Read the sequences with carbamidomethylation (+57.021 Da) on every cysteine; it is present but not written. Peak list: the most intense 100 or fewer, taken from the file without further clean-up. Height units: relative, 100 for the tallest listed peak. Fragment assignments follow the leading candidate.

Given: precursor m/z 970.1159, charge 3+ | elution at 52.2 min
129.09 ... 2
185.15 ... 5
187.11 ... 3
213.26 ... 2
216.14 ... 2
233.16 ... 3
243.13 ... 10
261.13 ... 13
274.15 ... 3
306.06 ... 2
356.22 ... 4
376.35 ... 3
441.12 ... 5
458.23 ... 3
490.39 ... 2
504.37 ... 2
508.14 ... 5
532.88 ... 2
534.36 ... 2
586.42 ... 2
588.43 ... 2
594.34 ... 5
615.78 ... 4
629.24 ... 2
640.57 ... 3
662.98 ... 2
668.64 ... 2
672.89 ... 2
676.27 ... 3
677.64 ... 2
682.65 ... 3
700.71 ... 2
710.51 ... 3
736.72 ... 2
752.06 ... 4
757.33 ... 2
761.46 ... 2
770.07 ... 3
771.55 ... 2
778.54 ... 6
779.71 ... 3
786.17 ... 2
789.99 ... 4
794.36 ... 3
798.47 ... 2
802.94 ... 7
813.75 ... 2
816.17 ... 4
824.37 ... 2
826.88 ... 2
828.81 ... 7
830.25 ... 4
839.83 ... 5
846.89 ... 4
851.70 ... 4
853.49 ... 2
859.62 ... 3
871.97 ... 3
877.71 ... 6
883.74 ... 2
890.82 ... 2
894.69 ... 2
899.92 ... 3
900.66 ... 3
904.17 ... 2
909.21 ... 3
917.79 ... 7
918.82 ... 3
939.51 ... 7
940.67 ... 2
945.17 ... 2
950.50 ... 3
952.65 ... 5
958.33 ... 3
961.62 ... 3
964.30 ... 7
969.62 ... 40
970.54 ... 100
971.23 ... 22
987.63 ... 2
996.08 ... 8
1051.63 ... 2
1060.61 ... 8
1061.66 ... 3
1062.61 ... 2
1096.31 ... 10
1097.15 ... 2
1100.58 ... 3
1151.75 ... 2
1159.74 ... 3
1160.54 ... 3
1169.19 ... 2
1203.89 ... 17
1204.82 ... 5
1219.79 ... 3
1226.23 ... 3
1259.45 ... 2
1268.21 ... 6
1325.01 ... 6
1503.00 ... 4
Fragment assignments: 1160.54 is y_10, 752.06 is y_14++, 816.17 is y_15++, 859.62 is y_16++, 939.51 is y_17++, 996.08 is y_18++, 1060.61 is y_19++, 1096.31 is y_20++, 1203.89 is y_22++, 802.94 is y_22+++, 1268.21 is y_23++, 1325.01 is y_24++, 883.74 is y_24+++, 261.13 is b_2, 129.09 is y_1-H2O, 243.13 is b_2-H2O, 356.22 is b_3-H2O, 233.16 is a_2, 964.30 is parent-H2O+++
Best match: EMLESQAEICSKPSASFDETHEALAK [confident]
Theoretical neutral mass: 2907.3266 Da; Precursor error: -0.3 ppm; Intensity explained: 24%; Bonds covered: 11 of 25; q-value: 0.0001

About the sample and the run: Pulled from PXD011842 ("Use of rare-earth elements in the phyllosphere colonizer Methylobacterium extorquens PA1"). Source organism: Methylorubrum extorquens PA1. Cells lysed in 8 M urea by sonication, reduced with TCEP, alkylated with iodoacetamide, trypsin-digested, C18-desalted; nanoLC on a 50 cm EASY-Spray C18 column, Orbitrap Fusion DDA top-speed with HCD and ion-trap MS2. Conditions of this sample: strain: PA1; material: bacterial cells. Protease for the digest: trypsin. Acquisition details: instrument Orbitrap Fusion, fragmentation HCD. Fragment masses are of low resolution, good to about 0.5 m/z.